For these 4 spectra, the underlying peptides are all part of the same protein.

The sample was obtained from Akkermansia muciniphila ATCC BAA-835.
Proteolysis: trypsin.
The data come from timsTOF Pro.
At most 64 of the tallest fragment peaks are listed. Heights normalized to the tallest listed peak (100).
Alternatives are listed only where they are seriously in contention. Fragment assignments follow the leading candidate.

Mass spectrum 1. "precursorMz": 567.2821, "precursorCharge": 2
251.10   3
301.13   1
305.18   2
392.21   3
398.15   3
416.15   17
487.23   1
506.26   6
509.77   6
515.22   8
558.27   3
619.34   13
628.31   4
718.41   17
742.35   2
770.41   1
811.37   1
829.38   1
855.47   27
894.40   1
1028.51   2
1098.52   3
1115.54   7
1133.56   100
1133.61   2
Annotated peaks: 1133.56 prec, 855.47 y8, 718.41 y7, 416.15 b3, 619.34 y6, 515.22 b4, 509.77 y9^2, 506.26 y5, 628.31 b5, 558.27 prec-18^2, 398.15 b3-18, 251.10 a2, 392.21 y4, 742.35 b6, 305.18 y3, 487.23 a4, 301.13 int YH, 811.37 b7-18, 829.38 b7
Peptide call: DYHVINSTGK 99%

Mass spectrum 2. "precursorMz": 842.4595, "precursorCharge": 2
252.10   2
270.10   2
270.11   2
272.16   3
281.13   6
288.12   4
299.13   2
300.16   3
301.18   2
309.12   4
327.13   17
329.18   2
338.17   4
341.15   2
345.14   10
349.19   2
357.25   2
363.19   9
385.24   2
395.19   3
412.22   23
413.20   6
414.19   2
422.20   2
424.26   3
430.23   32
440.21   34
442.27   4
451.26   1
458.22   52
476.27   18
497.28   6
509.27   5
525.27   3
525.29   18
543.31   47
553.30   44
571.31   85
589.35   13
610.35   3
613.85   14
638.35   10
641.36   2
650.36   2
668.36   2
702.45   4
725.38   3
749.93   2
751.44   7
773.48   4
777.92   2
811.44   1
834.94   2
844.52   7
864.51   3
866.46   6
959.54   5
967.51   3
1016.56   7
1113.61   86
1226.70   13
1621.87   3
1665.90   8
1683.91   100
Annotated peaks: 1683.91 prec, 1113.61 y11, 571.31 b6, 458.22 b5, 543.31 a6, 553.30 b6-18, 440.21 b5-18, 430.23 a5, 476.27 y4, 327.13 b4-18, 613.85 y12^2, 1226.70 y12, 589.35 y5, 345.14 b4, 363.19 y3, 844.52 y8, 1016.56 y10, 959.54 y9, 702.45 y6, 773.48 y7, 288.12 b3, 725.38 b8, 525.27 int PGDAAL, 272.16 int TGI, 668.36 b7, 341.15 int PGDA, 329.18 int GTGI, 270.11 b3-18
Peptide call: EGTGILPGDAALIIDTK 99%

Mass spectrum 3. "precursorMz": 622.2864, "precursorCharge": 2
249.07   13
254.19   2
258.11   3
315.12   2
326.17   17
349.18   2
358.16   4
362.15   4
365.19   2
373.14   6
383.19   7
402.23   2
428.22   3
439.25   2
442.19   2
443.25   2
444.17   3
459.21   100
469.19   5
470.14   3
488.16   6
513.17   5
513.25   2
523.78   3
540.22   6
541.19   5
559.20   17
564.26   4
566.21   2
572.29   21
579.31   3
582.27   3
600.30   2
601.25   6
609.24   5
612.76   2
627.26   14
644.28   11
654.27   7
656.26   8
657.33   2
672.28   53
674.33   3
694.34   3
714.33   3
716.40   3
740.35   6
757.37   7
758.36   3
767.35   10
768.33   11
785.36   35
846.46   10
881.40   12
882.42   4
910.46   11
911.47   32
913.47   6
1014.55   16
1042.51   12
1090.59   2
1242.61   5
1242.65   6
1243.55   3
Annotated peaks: 459.21 y4, 672.28 b6, 785.36 b7, 572.29 y5, 559.20 b5, 326.17 int PLD, 249.07 y2, 644.28 a6, 768.33 b7-17, 767.35 b7-18, 654.27 b6-18, 757.37 a7, 488.16 int DQED, 373.14 int DQE, 541.19 b5-18, 882.42 b8, 358.16 int EDL, 362.15 y3, 444.17 b4, 439.25 int DLLP, 315.12 b3
Peptide call: ADQEDLLPLDD 99%

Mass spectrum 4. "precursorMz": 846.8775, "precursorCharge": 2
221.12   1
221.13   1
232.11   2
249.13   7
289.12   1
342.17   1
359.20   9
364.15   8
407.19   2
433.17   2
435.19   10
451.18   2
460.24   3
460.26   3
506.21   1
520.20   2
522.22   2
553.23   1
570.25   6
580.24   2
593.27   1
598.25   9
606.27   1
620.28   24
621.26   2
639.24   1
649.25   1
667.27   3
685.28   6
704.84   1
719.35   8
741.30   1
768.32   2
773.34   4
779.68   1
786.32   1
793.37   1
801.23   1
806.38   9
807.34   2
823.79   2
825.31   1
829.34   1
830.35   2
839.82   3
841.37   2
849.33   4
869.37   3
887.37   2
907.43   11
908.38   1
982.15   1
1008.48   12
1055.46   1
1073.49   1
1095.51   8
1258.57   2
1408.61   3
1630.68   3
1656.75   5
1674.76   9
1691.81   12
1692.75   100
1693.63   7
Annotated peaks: 1692.75 prec, 620.28 y5, 1008.48 y9, 907.43 y8, 435.19 b4, 806.38 y7, 598.25 b5, 359.20 y3, 1095.51 y10, 364.15 b3, 719.35 y6, 249.13 b2, 685.28 b6, 773.34 y14^2, 667.27 b6-18, 460.26 y4, 869.37 b8-18, 887.37 b8, 768.32 b7-18, 407.19 a4, 580.24 b5-18, 1258.57 y11, 451.18 int TDAY, 1055.46 b10-18, 221.13 a2, 1073.49 b10, 786.32 b7, 342.17 y3-17
Peptide call: FTDAYSTTSVC(+57.02)TPSR 99%

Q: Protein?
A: Sulfatase (Amuc_0121, B2ULS2).

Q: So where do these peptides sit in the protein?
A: FTDAYSTTSVCTPSR (68-82), EGTGILPGDAALIIDTK (95-111), DYHVINSTGK (430-439), ADQEDLLPLDD (516-526).

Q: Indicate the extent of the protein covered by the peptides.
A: 53 of 526 residues (10%).